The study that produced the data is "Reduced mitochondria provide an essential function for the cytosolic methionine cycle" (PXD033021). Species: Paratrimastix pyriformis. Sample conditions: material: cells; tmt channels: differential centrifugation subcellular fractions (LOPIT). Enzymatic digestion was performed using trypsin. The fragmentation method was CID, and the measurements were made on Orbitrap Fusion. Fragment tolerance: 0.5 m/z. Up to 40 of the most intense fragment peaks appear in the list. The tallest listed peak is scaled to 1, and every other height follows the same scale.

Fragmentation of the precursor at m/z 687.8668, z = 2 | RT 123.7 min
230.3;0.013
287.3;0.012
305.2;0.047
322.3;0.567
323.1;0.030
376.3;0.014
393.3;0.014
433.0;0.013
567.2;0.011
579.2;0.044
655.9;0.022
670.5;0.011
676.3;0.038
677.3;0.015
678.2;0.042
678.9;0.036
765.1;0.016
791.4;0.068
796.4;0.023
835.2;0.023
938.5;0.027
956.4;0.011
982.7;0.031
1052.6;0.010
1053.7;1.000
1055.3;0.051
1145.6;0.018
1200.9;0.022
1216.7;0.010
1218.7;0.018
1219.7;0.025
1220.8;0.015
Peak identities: 322.3: y2 +FR | 796.4: y6 | 982.7: y8 +GE | 579.2: b3 +[TMT6plex]-YGE | 678.2: b4 +V | 791.4: b5 +I | 938.5: b6 +F | 1053.7: b7 +D | 1200.9: b8 +F | 305.2: y2-NH3 | 678.9: precursor-H2O++
Possible identities:
1) [TMT6plex]-YGEVIFDFR (0.99)
PTMs: a TMT 6/10/11-plex tag on the N-terminus
Precursor error: +0.6 ppm
Intensity explained: 83%
Backbone bonds with an ion: 7 of 8
Protein: WASH complex subunit 5 (PAPYR_7328, A0ABQ8UDC0)
Protein positions: 50-58
Protein's organism: Paratrimastix pyriformis
Observed mass: 1373.719 Da
Order not shown by the fragments: G2-E3